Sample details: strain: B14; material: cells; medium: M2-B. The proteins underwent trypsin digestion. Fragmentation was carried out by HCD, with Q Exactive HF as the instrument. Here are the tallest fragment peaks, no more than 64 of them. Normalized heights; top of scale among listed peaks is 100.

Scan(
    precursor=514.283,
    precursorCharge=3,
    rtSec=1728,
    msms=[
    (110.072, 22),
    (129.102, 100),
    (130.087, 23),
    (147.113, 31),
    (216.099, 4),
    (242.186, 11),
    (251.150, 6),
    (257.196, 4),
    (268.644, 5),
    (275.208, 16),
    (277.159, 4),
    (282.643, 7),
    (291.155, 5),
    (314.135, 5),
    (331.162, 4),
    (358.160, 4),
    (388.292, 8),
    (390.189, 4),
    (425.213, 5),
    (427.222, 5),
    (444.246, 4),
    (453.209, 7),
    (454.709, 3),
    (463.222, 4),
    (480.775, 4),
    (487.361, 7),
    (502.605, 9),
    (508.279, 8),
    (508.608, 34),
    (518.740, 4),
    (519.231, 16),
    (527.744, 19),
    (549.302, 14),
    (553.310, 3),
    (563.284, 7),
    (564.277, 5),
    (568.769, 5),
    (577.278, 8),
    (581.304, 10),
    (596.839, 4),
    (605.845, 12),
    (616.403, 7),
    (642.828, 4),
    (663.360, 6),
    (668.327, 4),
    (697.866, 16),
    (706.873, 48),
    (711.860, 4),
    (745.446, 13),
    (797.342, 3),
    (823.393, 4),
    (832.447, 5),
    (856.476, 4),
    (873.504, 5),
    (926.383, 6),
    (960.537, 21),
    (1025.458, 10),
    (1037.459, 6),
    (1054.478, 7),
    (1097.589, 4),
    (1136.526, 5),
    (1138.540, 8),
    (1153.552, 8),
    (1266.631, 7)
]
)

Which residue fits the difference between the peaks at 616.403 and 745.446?
Taking the difference yields 129.043, in agreement with glutamate (E), residue mass 129.043.

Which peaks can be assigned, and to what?
147.113 is y1 +K, 275.208 is y2 +K, 388.292 is y3 +L, 487.361 is y4 +V, 616.403 is y5 +E, 745.446 is y6 +E, 873.504 is y7 +Q, 960.537 is y8 +S, 480.775 is y8++, 1097.589 is y9 +H, 549.302 is y9++, 605.845 is y10++ +L, 663.360 is y11++ +D, 706.873 is y12++ +S, 331.162 is b3 +KSD, 444.246 is b4 +L, 581.304 is b5 +H, 291.155 is b5++, 463.222 is b8++ +SQE, 1054.478 is b9 +E, 527.744 is b9++, 1153.552 is b10 +V, 577.278 is b10++, 1266.631 is b11 +L, 697.866 is b12++ +K, 129.102 is y1-H2O, 130.087 is y1-NH3, 257.196 is y2-H2O, 856.476 is y7-NH3, 596.839 is y10-H2O++, 314.135 is b3-NH3, 427.222 is b4-NH3, 564.277 is b5-NH3, 282.643 is b5-NH3++, 390.189 is b7-NH3++, 454.709 is b8-NH3++, 1037.459 is b9-NH3, 518.740 is b9-H2O++, 519.231 is b9-NH3++, 1136.526 is b10-NH3, 568.769 is b10-NH3++, 553.310 is a5, 508.279 is parent-H2O+++, 508.608 is parent-NH3+++, 216.099 is int. SQ, 242.186 is int. LK, 251.150 is int. LH, 358.160 is int. EEV, 453.209 is int. SDLH, 110.072 is Imm-H

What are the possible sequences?
KSDLHSQEEVLKK
ID confidence: very strong

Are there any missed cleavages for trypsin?
missed=2; after K1 and K12.